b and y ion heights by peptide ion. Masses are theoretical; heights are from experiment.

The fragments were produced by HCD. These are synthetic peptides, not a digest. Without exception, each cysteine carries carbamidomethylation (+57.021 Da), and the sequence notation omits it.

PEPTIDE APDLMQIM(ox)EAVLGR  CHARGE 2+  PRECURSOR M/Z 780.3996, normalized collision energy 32
    169.097 = 17 = b2
    175.119 = 20 = y1
    232.140 = 37 = y2
    284.124 = 100 = b3
    345.224 = 35 = y3
    397.208 = 56 = b4
    444.293 = 20 = y4
    515.330 = 25 = y5
    528.249 = 27 = b5
    644.373 = 25 = y6
    656.307 = 19 = b6
    744.881 = 23 = y13^2
    769.391 = 11 = b7
    791.408 = 52 = y7
    904.492 = 52 = y8
    1032.551 = 61 = y9
    1045.469 = 5 = b9
    1163.591 = 55 = y10
    1276.675 = 11 = y11
    1391.702 = 13 = y12

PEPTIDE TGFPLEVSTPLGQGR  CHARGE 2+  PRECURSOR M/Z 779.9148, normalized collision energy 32
    159.076 = 6 = b2
    175.119 = 4 = y1
    232.140 = 5 = y2
    306.145 = 10 = b3
    360.199 = 3 = y3
    403.198 = 5 = b4
    417.220 = 8 = y4
    516.282 = 4 = b5
    530.305 = 2 = y5
    578.820 = 1 = y11^2
    627.357 = 93 = y6
    645.324 = 6 = b6
    700.880 = 5 = y13^2
    728.405 = 26 = y7
    744.393 = 3 = b7
    815.437 = 100 = y8
    914.505 = 67 = y9
    1043.548 = 63 = y10
    1156.632 = 26 = y11
    1253.685 = 44 = y12

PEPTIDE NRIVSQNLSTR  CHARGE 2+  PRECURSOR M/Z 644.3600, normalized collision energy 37
    175.119 = 85 = y1
    271.151 = 40 = b2
    276.167 = 11 = y2
    363.199 = 18 = y3
    384.235 = 9 = b3
    406.722 = 5 = b7^2
    463.264 = 2 = b8^2
    476.283 = 11 = y4
    483.304 = 32 = b4
    570.336 = 12 = b5
    587.339 = 11 = y10^2
    590.326 = 13 = y5
    698.394 = 25 = b6
    718.384 = 22 = y6
    805.416 = 98 = y7
    812.437 = 57 = b7
    904.485 = 100 = y8
    925.521 = 19 = b8
    1012.553 = 14 = b9
    1017.569 = 86 = y9
    1113.601 = 12 = b10

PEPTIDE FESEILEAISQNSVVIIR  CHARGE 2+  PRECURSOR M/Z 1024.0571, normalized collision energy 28
    175.119 = 14 = y1
    277.118 = 11 = b2
    288.203 = 16 = y2
    364.150 = 5 = b3
    401.287 = 27 = y3
    493.193 = 16 = b4
    500.355 = 20 = y4
    599.424 = 5 = y5
    606.277 = 18 = b5
    686.456 = 8 = y6
    719.361 = 10 = b6
    800.499 = 20 = y7
    848.404 = 9 = b7
    919.441 = 25 = b8
    928.557 = 21 = y8
    1015.589 = 100 = y9
    1032.525 = 11 = b9
    1119.557 = 2 = b10
    1128.674 = 42 = y10
    1199.711 = 43 = y11
    1328.753 = 32 = y12
    1441.837 = 22 = y13
    1554.921 = 4 = y14

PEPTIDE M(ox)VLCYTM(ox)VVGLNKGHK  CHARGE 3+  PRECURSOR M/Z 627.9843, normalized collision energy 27
    147.113 = 24 = y1
    247.111 = 35 = b2
    341.193 = 5 = y3
    360.195 = 22 = b3
    377.222 = 4 = y7^2
    426.756 = 4 = y8^2
    520.226 = 3 = b4
    549.808 = 3 = y10^2
    600.332 = 20 = y11^2
    681.864 = 19 = y12^2
    696.415 = 4 = y6
    753.437 = 40 = y7
    761.879 = 51 = y13^2
    784.337 = 5 = b6
    818.421 = 100 = y14^2
    852.505 = 14 = y8
    867.955 = 8 = y15^2
    951.573 = 7 = y9
    1030.441 = 4 = b8

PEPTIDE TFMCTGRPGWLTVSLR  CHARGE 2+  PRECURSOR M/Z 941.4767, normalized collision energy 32
    175.119 = 61 = y1
    249.123 = 35 = b2
    375.235 = 9 = y3
    380.164 = 7 = b3
    540.195 = 5 = b4
    575.351 = 6 = y5
    621.359 = 7 = y11^2
    671.883 = 7 = y12^2
    688.435 = 8 = y6
    704.829 = 7 = b12^2
    751.898 = 6 = y13^2
    817.419 = 10 = y14^2
    854.365 = 33 = b7
    1008.439 = 6 = b9
    1028.589 = 100 = y9
    1307.602 = 6 = b11
    1408.650 = 14 = b12
    1507.719 = 11 = b13
    1594.750 = 6 = b14
    1707.835 = 13 = b15

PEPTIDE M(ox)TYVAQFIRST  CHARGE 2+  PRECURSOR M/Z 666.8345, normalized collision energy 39
    120.066 = 1 = y1
    207.098 = 2 = y2
    249.090 = 100 = b2
    363.199 = 21 = y3
    412.154 = 28 = b3
    476.283 = 13 = y4
    511.222 = 1 = b4
    623.351 = 19 = y5
    751.410 = 18 = y6
    822.447 = 54 = y7
    921.515 = 30 = y8
    1084.579 = 22 = y9
    1185.626 = 5 = y10